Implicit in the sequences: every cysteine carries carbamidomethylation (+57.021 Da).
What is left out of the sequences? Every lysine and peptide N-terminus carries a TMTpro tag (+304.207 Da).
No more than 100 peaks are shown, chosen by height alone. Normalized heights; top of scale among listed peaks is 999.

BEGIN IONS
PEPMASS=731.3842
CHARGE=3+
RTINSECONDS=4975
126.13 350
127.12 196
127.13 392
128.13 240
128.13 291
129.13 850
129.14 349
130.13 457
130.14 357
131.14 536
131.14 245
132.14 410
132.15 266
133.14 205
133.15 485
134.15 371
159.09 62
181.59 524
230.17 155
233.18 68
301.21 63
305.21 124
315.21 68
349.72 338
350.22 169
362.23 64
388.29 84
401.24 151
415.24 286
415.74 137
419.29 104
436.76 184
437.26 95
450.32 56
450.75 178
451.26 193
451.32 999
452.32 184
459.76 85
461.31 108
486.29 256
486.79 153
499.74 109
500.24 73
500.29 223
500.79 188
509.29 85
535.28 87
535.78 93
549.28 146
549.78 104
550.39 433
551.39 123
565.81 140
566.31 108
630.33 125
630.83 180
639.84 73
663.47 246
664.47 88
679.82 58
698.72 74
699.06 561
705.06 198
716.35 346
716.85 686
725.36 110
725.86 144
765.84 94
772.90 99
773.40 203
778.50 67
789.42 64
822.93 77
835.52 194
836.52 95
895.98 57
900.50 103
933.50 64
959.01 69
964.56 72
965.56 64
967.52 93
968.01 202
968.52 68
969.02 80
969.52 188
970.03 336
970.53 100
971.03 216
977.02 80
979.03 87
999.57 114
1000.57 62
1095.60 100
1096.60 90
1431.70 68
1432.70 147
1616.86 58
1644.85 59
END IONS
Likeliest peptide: RPAS[Phospho]MAVMEGDLVK, confident, 99%
Chemical formula: C79[13C]14H161N20[15N]4O29PS2
Bond coverage: 10 of 13
From protein: Rho GTPase-activating protein 17 (Arhgap17, Q3UIA2)
Residues: 481-494
Stretches of unproven order: P2-A3, S4-A6
Ions assigned: 451.32 [y1], 550.39 [y2], 663.47 [y3], 778.50 [y4], 835.52 [y5], 964.56 [y6], 1095.60 [y7], 461.31 [b1], 315.21 [b3++], 499.74 [b6++], 549.28 [b7++], 349.72 [b4-H3PO4++], 415.24 [b5-H3PO4++], 900.50 [b6-H3PO4], 450.75 [b6-H3PO4++], 999.57 [b7-H3PO4], 500.29 [b7-H3PO4++], 565.81 [b8-H3PO4++], 630.33 [b9-H3PO4++], 1431.70 [b11-H3PO4], 716.35 [b11-H3PO4++], 772.90 [b12-H3PO4++], 698.72 [parent-H3PO4+++], 305.21 [intact tag], 126.13 [reporter ion], 127.12 [reporter ion], 127.13 [reporter ion], 128.13 [reporter ion], 128.13 [reporter ion], 129.13 [reporter ion], 129.14 [reporter ion], 130.13 [reporter ion], 130.14 [reporter ion], 131.14 [reporter ion], 131.14 [reporter ion], 132.14 [reporter ion], 132.15 [reporter ion], 133.14 [reporter ion], 133.15 [reporter ion], 134.15 [reporter ion], 350.22 [b4-H3PO4++ isotope], 415.74 [b5-H3PO4++ isotope], 451.26 [b6-H3PO4++ isotope], 452.32 [y1 isotope], 500.24 [b6++ isotope], 500.79 [b7-H3PO4++ isotope], 549.78 [b7++ isotope], 551.39 [y2 isotope], 566.31 [b8-H3PO4++ isotope], 630.83 [b9-H3PO4++ isotope], 664.47 [y3 isotope], 836.52 [y5 isotope], 965.56 [y6 isotope], 1000.57 [b7-H3PO4 isotope], 1096.60 [y7 isotope]

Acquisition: Sample source (organism): Mus musculus. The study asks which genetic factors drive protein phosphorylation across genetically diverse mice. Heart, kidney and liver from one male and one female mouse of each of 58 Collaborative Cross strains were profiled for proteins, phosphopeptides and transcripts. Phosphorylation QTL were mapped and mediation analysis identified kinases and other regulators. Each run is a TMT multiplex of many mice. Recorded for this sample: strain: Collaborative Cross strains (mixed in multiplex); material: heart; treatment: fasted 6 hours; extract: Fe-NTA phosphopeptide enrichment; multiplexed samples: male and female mice of 58 Collaborative Cross strains plus pooled reference. Enzyme used for proteolysis: trypsin. Fragment ions were generated by HCD.